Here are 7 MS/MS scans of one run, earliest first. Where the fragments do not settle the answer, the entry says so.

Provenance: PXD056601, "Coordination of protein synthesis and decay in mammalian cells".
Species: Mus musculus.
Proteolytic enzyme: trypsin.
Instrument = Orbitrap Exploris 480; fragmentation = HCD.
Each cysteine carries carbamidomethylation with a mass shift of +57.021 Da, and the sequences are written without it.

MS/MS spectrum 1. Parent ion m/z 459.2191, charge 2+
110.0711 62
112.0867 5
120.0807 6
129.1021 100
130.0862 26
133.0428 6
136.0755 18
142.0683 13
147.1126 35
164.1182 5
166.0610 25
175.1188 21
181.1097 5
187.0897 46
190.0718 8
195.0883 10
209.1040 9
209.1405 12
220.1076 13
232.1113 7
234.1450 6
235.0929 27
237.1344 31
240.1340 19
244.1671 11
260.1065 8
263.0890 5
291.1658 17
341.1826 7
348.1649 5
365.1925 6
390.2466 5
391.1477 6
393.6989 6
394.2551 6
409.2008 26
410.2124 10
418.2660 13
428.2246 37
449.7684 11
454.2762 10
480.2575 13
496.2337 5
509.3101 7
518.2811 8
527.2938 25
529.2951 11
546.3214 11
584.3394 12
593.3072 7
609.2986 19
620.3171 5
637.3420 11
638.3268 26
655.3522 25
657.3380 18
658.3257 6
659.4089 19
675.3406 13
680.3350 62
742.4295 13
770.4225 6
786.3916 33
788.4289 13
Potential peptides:
1. MMQVHGSK (confidence 0.99)
Modifications: none | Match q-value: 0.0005 | From protein: Mitochondrial adenyl nucleotide antiporter SLC25A24 (Slc25a24, Q8BMD8)
Fragment ions:
mz,ion
147.1126,y1
234.1450,y2
291.1658,y3
428.2246,y4
527.2938,y5
655.3522,y6
786.3916,y7
393.6989,y7^2
263.0890,b2
391.1477,b3
129.1021,y1-18
130.0862,y1-17
410.2124,y4-18
637.3420,y6-18
638.3268,y6-17
235.0929,a2
365.1925,QVH internal
496.2337,MQVH internal
110.0711,imm(H)

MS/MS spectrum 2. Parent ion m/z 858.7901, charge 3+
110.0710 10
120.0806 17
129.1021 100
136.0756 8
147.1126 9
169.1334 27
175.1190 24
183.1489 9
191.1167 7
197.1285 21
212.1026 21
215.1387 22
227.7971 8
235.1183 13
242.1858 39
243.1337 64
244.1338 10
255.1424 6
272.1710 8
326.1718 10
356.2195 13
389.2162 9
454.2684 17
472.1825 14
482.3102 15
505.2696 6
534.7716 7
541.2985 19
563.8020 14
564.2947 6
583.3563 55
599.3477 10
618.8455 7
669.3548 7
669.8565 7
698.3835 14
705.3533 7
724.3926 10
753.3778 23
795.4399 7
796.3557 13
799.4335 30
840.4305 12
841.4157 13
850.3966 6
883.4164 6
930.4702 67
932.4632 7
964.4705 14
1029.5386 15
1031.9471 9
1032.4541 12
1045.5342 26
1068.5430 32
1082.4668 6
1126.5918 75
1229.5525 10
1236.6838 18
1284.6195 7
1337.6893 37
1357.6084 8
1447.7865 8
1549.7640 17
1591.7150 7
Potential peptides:
1. LELKPIDKSPDPNPVMTDTPIPR as its M+1 isotope (confidence 0.99)
Modifications: none | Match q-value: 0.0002 | From protein: Neogenin (Neo1, P97798)
Fragment ions:
mz,ion
175.1190,y1
272.1710,y2
482.3102,y4
583.3563,y5
698.3835,y6
799.4335,y7
930.4702,y8
1029.5386,y9
1126.5918,y10
563.8020,y10^2
1337.6893,y12
669.3548,y12^2
1549.7640,y14
1045.5342,y19^2
243.1337,b2
356.2195,b3
1236.6838,b11
618.8455,b11^2
1447.7865,b13
724.3926,b13^2
255.1424,y2-17
215.1387,a2
169.1334,PV-28 internal
197.1285,PV internal
212.1026,PN internal
242.1858,LK internal
326.1718,PID internal
454.2684,KPID internal
541.2985,PIDKS internal
669.8565,y12^2 iso1

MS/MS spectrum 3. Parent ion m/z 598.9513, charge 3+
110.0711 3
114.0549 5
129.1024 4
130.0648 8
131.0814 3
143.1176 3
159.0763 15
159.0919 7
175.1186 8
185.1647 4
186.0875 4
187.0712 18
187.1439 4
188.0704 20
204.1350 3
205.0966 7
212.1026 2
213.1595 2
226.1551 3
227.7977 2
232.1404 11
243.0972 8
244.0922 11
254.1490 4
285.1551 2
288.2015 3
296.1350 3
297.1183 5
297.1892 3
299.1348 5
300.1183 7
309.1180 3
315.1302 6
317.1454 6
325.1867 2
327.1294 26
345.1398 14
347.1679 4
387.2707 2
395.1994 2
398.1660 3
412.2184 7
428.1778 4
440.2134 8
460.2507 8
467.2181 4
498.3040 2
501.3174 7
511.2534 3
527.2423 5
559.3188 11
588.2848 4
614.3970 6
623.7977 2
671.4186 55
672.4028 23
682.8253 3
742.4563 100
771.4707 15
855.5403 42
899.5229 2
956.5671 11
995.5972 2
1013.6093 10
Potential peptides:
1. ASHVIQHCLEAWSAW (confidence 0.75)
Fragment ions:
mz,ion
205.0966,y1
159.0763,b2
296.1350,b3
395.1994,b4
467.2181,b8^2
588.2848,b10^2
623.7977,b11^2
131.0814,a2
110.0711,imm(H)
159.0919,imm(W)

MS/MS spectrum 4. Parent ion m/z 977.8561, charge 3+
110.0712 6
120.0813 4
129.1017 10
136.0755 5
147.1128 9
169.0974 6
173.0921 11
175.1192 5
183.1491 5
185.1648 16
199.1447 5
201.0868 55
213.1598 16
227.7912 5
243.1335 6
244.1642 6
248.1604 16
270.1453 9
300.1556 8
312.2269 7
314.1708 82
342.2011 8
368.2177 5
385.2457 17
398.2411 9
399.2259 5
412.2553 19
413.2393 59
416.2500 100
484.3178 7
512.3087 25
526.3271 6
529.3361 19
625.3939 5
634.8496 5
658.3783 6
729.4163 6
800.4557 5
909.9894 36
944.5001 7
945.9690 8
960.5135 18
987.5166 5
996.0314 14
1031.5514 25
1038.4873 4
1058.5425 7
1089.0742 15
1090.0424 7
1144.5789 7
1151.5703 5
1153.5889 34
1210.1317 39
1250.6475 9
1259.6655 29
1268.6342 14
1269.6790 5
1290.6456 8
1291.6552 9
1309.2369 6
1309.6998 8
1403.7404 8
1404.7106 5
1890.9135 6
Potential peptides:
1. AELVVIEDAATPREPAPLNGSAAELPATK as its M+1 isotope (confidence 0.99)
Modifications: none | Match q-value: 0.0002 | From protein: Paralemmin-1 (Palm, Q9Z0P4)
Fragment ions:
mz,ion
147.1128,y1
248.1604,y2
416.2500,y4
529.3361,y5
658.3783,y6
729.4163,y7
800.4557,y8
944.5001,y10
1058.5425,y11
634.8496,y13^2
909.9894,y18^2
960.5135,y19^2
996.0314,y20^2
1031.5514,y21^2
1089.0742,y22^2
1153.5889,y23^2
1210.1317,y24^2
1259.6655,y25^2
201.0868,b2
314.1708,b3
413.2393,b4
512.3087,b5
625.3939,b6
129.1017,y1-18
398.2411,y4-18
399.2259,y4-17
987.5166,y20-17^2
1144.5789,y23-18^2
1250.6475,y25-18^2
173.0921,a2
385.2457,a4
169.0974,PA internal
185.1648,LV-28 internal
199.1447,VV internal
213.1598,LV internal
243.1335,EL internal
270.1453,ATP internal
312.2269,LVV internal
342.2011,ELV internal

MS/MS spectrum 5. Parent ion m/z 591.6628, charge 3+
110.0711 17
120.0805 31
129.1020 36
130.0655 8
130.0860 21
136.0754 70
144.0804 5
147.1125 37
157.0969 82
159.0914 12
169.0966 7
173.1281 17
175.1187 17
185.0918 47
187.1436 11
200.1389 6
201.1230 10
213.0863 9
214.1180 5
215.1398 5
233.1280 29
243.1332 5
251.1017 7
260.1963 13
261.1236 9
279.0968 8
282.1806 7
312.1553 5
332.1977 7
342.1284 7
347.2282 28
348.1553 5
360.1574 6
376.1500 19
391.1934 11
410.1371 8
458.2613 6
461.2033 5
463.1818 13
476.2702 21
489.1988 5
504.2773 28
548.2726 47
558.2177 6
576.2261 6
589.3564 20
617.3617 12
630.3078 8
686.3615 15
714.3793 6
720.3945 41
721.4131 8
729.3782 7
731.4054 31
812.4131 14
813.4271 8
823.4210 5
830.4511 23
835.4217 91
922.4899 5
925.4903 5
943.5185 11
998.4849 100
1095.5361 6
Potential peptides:
1. TKGVDEVTIVNILTN[Deamidated]R (confidence 0.90)
Modifications: deamidation on N15 | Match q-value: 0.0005 | From protein: Annexin A2 (Anxa2, P07356)
Fragment ions:
mz,ion
175.1187,y1
391.1934,y3
504.2773,y4
617.3617,y5
731.4054,y6
630.3078,b6
729.3782,b7
714.3793,y6-17
812.4131,b8-18
925.4903,b9-18

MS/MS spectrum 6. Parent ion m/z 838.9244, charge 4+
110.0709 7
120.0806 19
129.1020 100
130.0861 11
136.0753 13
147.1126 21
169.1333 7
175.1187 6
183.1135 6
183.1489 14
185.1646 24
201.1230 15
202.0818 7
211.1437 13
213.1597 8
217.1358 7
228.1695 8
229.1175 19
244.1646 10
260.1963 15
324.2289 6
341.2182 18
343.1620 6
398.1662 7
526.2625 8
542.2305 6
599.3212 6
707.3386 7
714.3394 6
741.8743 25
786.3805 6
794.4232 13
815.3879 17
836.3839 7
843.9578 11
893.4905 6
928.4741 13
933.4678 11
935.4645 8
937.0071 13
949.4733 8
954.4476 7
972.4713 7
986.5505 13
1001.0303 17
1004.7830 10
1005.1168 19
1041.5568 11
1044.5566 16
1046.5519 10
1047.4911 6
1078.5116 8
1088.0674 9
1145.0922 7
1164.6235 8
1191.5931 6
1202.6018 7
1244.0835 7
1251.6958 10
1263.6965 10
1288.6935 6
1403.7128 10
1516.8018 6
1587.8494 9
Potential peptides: no reliable match

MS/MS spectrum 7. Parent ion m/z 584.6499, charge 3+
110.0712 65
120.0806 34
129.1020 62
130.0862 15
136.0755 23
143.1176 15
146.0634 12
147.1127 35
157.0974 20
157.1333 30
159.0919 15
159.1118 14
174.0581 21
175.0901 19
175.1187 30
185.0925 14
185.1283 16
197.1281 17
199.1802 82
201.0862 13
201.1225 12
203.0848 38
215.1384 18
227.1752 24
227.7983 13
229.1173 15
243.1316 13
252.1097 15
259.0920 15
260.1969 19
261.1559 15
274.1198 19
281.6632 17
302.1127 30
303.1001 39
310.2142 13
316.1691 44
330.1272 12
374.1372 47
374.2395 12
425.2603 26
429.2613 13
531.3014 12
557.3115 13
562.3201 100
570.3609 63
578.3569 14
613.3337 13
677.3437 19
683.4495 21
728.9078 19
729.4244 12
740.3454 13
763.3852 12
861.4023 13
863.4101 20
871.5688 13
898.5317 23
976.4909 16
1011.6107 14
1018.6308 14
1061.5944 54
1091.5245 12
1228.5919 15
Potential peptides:
1. IIDWYPDAIAQLALK with a sodium ion in place of a proton (+21.982 Da); the site is not settled (confidence 0.40)
Fragment ions:
mz,ion
147.1127,y1
260.1969,y2
1061.5944,y10
531.3014,y10^2
763.3852,y13^2
227.1752,b2
129.1020,y1-18
130.0862,y1-17
1091.5245,b9-18
199.1802,a2
136.0755,imm(Y)
159.0919,imm(W)